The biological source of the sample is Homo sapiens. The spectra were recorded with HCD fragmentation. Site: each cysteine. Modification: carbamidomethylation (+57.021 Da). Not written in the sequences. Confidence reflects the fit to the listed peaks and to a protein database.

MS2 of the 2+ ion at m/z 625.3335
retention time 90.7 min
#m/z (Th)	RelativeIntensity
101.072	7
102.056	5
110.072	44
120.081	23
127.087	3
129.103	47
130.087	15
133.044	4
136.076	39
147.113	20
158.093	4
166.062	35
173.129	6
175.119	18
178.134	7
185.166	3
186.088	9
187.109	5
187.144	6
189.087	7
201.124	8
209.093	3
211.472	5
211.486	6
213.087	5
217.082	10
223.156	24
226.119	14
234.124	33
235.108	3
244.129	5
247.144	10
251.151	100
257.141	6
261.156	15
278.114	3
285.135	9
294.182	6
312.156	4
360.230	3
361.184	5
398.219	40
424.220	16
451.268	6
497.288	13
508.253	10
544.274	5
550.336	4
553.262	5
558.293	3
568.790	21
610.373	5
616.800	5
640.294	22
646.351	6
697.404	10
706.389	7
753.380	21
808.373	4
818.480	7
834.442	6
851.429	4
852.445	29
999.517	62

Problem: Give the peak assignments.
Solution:
ion	m/z
y1	147.113
y2	261.156
y3	424.220
y4	553.262
y5	640.294
y6	753.380
y7	852.445
y8	999.517
y9^2	568.790
b2	251.151
b3	398.219
b4	497.288
b5	610.373
b6	697.404
y1-H2O	129.103
y1-NH3	130.087
y2-NH3	244.129
y7-H2O	834.442
a2	223.156
internal IS-CO	173.129
internal SE-CO	189.087
internal IS	201.124
internal SE	217.082
internal FV	247.144
internal HF-CO	257.141
internal YN	278.114
internal HF	285.135
internal FVI	360.230
imm E	102.056
imm H	110.072
imm F	120.081
imm Y	136.076

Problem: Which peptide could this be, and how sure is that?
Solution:
1) LHFVISEYNK - secure, 99%

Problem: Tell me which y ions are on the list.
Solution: y1, y2, y3, y4, y5, y6, y7, y8 and y9.

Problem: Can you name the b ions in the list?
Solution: b2, b3, b4, b5 and b6.

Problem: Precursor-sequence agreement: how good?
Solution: Against the calculated m/z of 625.3324, the error is +1.7 ppm.